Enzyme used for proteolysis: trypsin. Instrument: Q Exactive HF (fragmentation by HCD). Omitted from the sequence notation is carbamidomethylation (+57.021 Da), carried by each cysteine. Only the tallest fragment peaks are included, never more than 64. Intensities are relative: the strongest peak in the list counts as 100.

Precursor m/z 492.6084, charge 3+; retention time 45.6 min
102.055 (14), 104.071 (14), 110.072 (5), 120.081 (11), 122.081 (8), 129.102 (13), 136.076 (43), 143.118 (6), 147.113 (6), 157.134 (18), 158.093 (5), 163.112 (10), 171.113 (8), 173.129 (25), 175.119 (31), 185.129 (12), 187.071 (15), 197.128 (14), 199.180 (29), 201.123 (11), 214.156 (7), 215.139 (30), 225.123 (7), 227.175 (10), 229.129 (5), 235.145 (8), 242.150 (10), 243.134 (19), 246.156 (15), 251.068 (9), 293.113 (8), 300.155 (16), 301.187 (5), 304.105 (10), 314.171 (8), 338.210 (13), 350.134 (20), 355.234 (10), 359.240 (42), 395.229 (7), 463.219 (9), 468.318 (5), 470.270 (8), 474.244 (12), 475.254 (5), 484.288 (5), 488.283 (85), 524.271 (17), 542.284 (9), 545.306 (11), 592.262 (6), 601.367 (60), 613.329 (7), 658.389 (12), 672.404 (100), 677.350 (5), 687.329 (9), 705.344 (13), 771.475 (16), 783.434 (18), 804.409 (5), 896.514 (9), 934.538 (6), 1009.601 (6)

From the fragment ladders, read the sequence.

Charge 3+ and m/z 492.6084 put the neutral mass of the precursor at 1474.803 Da.

y series, read from the C-terminus, beginning at water plus a proton (19.018):
y1 175.119: +156.101 = R
y2 246.156: +71.037 = A
y3 359.240: +113.084 = L/I
y4 488.283: +129.043 = E
y5 601.367: +113.084 = L/I
y6 672.404: +71.037 = A
y7 771.475: +99.071 = V
y8 934.538: +163.063 = Y
Beyond the last y ion, up to the whole peptide (MH+): 541.27 = a gap, left open

b-ion ladder, read starting at the N-terminus, from a single proton (1.007):
b2 243.134: +242.127 = a gap that fits E + L/I, or K + N (order open)
b? 542.284: +299.150 = a gap that fits L/I + W (order open)
b? 705.344: +163.060 = Y
b? 804.409: +99.065 = V

So far the sequence reads <gap 242.127><gap 299.150>YVALELAR, with masses in place of the unread parts. Any L could be I.

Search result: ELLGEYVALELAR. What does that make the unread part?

- EL: calculated 242.127, observed 242.127
- LGE: calculated 299.148, observed 299.150
Whole peptide: calculated 1474.803 Da, measured 1474.803.

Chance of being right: 99%
Identified fragments:
102.055,a1
136.076,Imm-Y
143.118,int LG-CO
157.134,int AL-CO
158.093,y1-NH3
171.113,int LG
175.119,y1
185.129,int AL
187.071,int GE
199.180,int LL-CO
215.139,a2
225.123,b2-H2O
227.175,int LL
229.129,y2-NH3
243.134,b2
246.156,y2
293.113,int EY
300.155,int LGE
301.187,y5++
314.171,int ALE
338.210,b3-H2O
350.134,int GEY
359.240,y3
395.229,b4-H2O
463.219,int LGEY
470.270,y4-H2O
488.283,y4
524.271,b5-H2O
542.284,b5
601.367,y5
672.404,y6
677.350,a6
687.329,b6-H2O
705.344,b6
771.475,y7
804.409,b7
934.538,y8